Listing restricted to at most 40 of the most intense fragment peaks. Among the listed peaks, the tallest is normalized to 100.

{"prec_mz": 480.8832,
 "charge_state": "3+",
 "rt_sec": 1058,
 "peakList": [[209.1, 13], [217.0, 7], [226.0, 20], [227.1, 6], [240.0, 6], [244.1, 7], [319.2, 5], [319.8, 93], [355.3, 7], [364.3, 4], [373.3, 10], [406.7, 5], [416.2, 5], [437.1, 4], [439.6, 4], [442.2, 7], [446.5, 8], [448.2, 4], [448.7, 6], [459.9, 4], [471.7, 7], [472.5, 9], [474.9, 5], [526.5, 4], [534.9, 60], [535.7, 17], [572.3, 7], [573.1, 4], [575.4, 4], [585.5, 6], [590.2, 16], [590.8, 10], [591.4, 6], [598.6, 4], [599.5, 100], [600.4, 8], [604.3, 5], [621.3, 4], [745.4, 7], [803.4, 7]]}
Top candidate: DKEGEEDYRGSR
Match probability: 0.99
Not ruled out: none close
Chemical formula: C57H89N19O25 | Calculated mass: 1439.6277 Da | Share of listed intensity explained: 62% | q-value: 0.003 | Residues the ladder does not order: D1-K2, G4-D7, Y8-R9, G10-R12
What each peak is: b2-H2O 226.0 | y3 319.2 | y5(2+) 319.8 | b3-H2O 355.3 | b3 373.3 | y9(2+) 534.9 | b10(2+) or y10-H2O(2+) 590.2 | y10(2+) 599.5 | b7 803.4

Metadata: The sample originates from Arabidopsis thaliana. Sample conditions: genotype: DCS6 overexpression (YFP tag); treatment: immunoprecipitation bait DCS6 (YFP tag). Peptides were produced with trypsin as the protease. MS/MS on Orbitrap Fusion, fragmentation by HCD. Fragment masses are of low resolution, good to about 0.5 m/z.